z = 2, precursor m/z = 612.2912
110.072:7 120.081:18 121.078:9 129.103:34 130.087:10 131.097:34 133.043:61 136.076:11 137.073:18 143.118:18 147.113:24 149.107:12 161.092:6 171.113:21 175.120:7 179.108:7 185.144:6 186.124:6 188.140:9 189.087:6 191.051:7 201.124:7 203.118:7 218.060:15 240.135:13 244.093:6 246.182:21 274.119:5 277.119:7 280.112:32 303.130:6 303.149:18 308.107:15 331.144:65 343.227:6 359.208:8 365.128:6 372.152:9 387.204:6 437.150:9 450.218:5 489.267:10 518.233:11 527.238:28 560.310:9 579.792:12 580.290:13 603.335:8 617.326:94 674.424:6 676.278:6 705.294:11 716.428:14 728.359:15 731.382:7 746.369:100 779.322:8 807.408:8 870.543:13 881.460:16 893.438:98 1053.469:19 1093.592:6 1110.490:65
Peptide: LGC(cam)FEGANEVK [99%]
Mods: carbamidomethylation on C3 | Elemental formula: C52H82N14O18S | Monoisotopic mass: 1222.5652 Da | Error: +2.1 ppm | Matched intensity: 72% | Species: Arabidopsis thaliana | Measured neutral mass: 1222.568 Da
Identified fragments: 120.081: immonium F, 129.103: y1-H2O, 130.087: y1-NH3, 133.043: immonium C(cam), 143.118: a2, 147.113: y1, 171.113: b2, 218.060: GC(cam) internal, 244.093: NE internal, 246.182: y2, 277.119: FE internal, 280.112: C(cam)F-CO internal, 303.149: a3, 308.107: C(cam)F internal, 331.144: b3, 365.128: GC(cam)F internal, 372.152: EGAN internal, 437.150: C(cam)FE internal, 489.267: y4, 518.233: y9-H2O^2+, 527.238: y9^2+, 560.310: y5, 617.326: y6, 728.359: y7-H2O, 746.369: y7, 893.438: y8, 1053.469: y9, 1110.490: y10

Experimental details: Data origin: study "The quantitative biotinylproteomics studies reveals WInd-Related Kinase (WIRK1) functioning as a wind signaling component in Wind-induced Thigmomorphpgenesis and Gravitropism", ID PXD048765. The material is from Arabidopsis thaliana. Experimental condition: material: aerial parts; treatment: wind 4 m/s for 5 min; genotype: MKK1-TurboID transgenic. Source instrument: Orbitrap Fusion Lumos.